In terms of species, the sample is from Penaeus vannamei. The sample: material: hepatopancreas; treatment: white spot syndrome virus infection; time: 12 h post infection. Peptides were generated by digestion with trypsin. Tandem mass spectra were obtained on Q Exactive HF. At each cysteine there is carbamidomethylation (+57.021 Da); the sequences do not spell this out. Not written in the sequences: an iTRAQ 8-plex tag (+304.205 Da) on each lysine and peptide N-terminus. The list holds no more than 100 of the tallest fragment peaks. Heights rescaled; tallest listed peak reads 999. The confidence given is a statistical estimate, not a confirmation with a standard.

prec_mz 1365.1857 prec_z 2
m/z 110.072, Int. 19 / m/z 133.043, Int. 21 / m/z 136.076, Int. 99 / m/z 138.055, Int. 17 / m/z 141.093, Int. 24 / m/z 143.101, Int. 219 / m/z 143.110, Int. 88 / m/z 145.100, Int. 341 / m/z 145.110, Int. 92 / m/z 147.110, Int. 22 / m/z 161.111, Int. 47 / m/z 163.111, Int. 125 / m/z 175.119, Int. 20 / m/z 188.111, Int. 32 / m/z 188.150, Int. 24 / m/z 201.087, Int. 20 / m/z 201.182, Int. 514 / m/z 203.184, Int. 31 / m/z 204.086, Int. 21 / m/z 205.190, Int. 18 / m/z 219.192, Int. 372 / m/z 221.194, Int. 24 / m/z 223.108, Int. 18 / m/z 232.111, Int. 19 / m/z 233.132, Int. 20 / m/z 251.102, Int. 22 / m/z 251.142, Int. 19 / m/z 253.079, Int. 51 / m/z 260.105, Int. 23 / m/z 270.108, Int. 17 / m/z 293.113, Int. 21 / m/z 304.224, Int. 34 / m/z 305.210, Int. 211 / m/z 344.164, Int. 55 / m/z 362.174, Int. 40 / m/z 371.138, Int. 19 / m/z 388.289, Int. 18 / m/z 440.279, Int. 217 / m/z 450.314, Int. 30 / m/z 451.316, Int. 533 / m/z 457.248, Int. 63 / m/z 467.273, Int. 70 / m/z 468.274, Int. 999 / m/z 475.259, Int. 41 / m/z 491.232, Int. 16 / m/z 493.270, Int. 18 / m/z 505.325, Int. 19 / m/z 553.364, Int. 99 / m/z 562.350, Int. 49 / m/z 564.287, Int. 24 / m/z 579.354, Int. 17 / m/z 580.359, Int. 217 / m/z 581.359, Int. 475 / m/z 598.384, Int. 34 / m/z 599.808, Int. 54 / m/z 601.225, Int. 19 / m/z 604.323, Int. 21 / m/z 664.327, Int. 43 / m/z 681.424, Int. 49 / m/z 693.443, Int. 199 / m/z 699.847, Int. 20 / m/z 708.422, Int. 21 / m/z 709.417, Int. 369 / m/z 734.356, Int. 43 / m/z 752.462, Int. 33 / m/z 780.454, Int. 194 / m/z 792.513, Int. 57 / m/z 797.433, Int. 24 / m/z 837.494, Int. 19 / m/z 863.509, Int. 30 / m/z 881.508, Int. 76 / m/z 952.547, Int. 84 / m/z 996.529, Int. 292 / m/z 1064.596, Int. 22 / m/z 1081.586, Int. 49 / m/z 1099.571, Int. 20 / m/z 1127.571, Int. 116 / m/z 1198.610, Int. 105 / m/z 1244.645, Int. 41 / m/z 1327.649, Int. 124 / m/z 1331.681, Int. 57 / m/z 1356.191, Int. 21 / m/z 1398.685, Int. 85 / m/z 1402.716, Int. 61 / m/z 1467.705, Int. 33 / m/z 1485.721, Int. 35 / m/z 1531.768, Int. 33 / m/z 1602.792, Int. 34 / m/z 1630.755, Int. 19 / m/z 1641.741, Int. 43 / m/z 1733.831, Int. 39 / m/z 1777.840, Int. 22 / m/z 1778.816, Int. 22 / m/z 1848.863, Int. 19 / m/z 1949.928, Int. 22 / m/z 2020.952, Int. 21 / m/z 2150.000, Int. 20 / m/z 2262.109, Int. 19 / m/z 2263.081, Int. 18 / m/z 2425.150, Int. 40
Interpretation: YIQATDMAEASYECVLEK (prob. 99%)
Modifications: only the fixed ones; Formula: C105[13C]14H189N27[15N]2O39S2; Monoisotopic mass: 2728.3549 Da; Precursor error: +0.7 ppm; Intensity explained: 64%; Bond coverage: 17 of 17; Protein: Cofilin/actin-depolymerizing factor (C7M84_014722, A0A3R7Q305); Observed mass: 2728.357 Da
Labelled peaks: 468.274: b1, 451.316: y1, 581.359: b2, 709.417: b3, 996.529: b6, 440.279: a1, 580.359: y2, 305.210: whole tag, 693.443: y3, 780.454: b4, 1327.649: b9, 1127.571: b7, 1198.610: b8, 136.076: imm. Y, 553.364: a2, 1398.685: b10, 952.547: y5, 881.508: b5, 1402.716: y9, 1331.681: y8, 792.513: y4, 681.424: a3, 1081.586: y6, 562.350: y2-H2O, 1244.645: y7, 1733.831: y12, 1485.721: b11, 1602.792: y11, 752.462: a4, 1467.705: b11-H2O, 1531.768: y10, 260.105: CV internal, 1777.840: b13, 251.102: SY internal, 1949.928: y14, 1356.191: precursor-H2O^2, 2020.952: y15, 133.043: imm. C(cam), 293.113: YE internal, 1099.571: a7, 2150.000: b16, 201.087: AE internal, 1630.755: b12-H2O, 2262.109: y17, 232.111: CV-CO internal, 1848.863: y13, 223.108: SY-CO internal